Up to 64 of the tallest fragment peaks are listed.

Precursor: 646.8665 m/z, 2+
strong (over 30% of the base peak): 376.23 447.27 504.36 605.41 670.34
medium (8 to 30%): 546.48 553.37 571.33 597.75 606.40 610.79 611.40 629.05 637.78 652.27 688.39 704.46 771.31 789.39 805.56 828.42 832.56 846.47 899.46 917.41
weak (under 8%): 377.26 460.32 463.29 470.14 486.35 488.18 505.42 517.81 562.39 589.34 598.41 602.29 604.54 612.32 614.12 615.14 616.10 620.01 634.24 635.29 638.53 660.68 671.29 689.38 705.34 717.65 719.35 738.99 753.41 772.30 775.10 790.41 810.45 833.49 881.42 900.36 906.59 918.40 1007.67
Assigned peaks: 376.23 (y1); 377.26 (y1 M+1); 447.27 (y2); 486.35 (y3-H2O); 488.18 (b5); 504.36 (y3); 505.42 (y3 M+1); 571.33 (b6-H2O); 589.34 (b6); 605.41 (y4); 606.40 (y4 M+1); 637.78 (precursor-H2O^2); 670.34 (b7-H2O); 671.29 (b7-H2O M+1); 688.39 (b7); 689.38 (b7 M+1); 704.46 (y5); 705.34 (y5 M+1); 771.31 (b8-H2O); 772.30 (b8-H2O M+1); 789.39 (b8); 790.41 (b8 M+1); 805.56 (y6); 828.42 (b9-H2O); 846.47 (b9); 899.46 (b10-H2O); 900.36 (b10-H2O M+1); 906.59 (y7); 917.41 (b10); 918.40 (b10 M+1); 1007.67 (y8)
Plausible peptides: {"DAVTTTVTGAK[TMT6plex]": "very strong, 99%"}
Intensity explained: 69% | Bonds covered: 8 of 10 | Source protein: Perilipin-2 (PLIN2, Q99541) | Location: 117-127 | Protein's organism: Homo sapiens | Observed mass: 1291.718 Da | Order taken from the database: D1-V3

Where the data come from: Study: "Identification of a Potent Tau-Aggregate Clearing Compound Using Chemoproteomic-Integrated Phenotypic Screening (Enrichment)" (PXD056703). Taxon: Homo sapiens. Chemoproteomic target identification for a tau-aggregate clearing compound: SH-SY5Y cells were treated with photoaffinity/alkyne probe compounds with or without excess competitor compound, and probe-labelled proteins were enriched and quantified by TMT multiplexing. The study aims to find the protein targets (e.g. ER thioredoxin-domain proteins) that mediate tau aggregate clearance. Experimental condition: strain: SH-SY5Y; material: cell lysate; extract: streptavidin enrichment of probe-labelled proteins. The proteins had been digested by trypsin. Acquisition details: instrument Orbitrap Fusion Lumos, fragmentation CID. Low-resolution MS/MS; allow 0.5 m/z on fragment masses.